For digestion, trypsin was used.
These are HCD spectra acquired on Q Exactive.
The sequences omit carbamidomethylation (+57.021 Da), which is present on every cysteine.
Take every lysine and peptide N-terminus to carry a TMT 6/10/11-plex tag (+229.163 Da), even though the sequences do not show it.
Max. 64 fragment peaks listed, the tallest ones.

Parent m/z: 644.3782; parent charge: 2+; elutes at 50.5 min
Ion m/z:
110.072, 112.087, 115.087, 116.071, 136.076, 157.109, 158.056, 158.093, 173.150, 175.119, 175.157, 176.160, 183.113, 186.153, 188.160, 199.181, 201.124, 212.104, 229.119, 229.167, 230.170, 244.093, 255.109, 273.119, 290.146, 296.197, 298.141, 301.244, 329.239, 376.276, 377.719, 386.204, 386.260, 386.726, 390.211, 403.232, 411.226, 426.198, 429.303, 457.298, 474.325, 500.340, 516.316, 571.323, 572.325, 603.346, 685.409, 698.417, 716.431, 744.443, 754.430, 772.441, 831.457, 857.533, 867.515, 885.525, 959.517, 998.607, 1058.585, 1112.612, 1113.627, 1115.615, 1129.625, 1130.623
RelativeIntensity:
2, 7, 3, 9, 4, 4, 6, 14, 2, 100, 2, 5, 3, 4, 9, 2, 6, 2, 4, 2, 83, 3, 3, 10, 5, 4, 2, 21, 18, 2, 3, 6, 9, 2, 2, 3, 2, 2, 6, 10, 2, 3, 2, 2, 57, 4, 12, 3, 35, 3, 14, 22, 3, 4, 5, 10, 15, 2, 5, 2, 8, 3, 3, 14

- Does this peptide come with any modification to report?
  Modifications to report: none.

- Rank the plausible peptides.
    VGADLSLLDR - 99%

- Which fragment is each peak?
  175.119: y1, 230.170: tag ion, 572.325: b4, 716.431: y6, 772.441: b6, 301.244: a1, 329.239: b1, 959.517: y9, 158.093: y1-NH3, 754.430: b6-H2O, 685.409: b5, 457.298: b3, 273.119: y2-NH3, 885.525: b7, 386.260: b2, 1113.627: b9, 112.087: imm. R-NH3, 386.204: y3-NH3, 201.124: LS internal, 429.303: a3, 290.146: y2, 867.515: b7-H2O, 603.346: y5, 157.109: y1-H2O, 229.119: DL internal, 857.533: a7, 744.443: a6, 244.093: GAD internal, 403.232: y3, 831.457: y7, 183.113: LS-H2O internal, 698.417: y6-H2O, 516.316: y4, 998.607: b8

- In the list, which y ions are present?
  y1, y2, y3, y4, y5, y6, y7 and y9.

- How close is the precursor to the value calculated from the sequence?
  Since the calculated m/z is 644.3771, the error works out to +1.7 ppm.